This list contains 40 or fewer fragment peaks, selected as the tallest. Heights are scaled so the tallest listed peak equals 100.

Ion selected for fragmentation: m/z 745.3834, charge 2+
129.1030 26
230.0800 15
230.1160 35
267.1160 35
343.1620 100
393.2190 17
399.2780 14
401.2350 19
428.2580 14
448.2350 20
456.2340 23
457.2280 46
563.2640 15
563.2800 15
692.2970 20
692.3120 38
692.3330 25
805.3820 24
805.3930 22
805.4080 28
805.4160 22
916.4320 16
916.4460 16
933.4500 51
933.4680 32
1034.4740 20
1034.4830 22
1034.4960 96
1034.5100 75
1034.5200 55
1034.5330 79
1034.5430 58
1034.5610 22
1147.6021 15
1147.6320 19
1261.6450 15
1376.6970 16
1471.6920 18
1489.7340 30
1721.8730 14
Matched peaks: b3 343.1620; y9 1034.4960; y8 933.4500; y6 692.3120; prec 1489.7340; y1-H2O 129.1030; b4 456.2340; y7 805.3930; y4 448.2350; y8-NH3 916.4320; y5 563.2640; y11 1261.6450; y10 1147.6021
Matches: {"IDNITQIEDATEK": 0.99}
Elemental formula: C62H104N16O26
Calculated mass: 1488.7308 Da
Matched intensity: 37%
Cleavages seen: 8 of 12
Protein match: Tripartite motif-containing protein 14 (TRIM14, Q14142)
Protein's organism: Homo sapiens
Measured neutral mass: 1488.752 Da

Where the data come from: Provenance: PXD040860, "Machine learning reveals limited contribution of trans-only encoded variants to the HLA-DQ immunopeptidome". The biological source of the sample is Homo sapiens. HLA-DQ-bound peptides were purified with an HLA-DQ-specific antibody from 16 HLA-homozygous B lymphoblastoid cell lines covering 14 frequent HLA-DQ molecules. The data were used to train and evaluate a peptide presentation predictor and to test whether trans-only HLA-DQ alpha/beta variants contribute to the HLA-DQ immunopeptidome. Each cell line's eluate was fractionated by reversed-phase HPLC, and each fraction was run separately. Recorded for this sample: run type: fraction series; strain: IHW09063; material: HLA-homozygous B lymphoblastoid cells; medium: RPMI with 15% fetal bovine serum and sodium pyruvate; extract: HLA-DQ-bound peptides (SPVL3 antibody affinity eluate); fraction: RP-HPLC fraction 20. Note that the peptides were measured with no protease digestion. Recorded on TripleTOF 5600.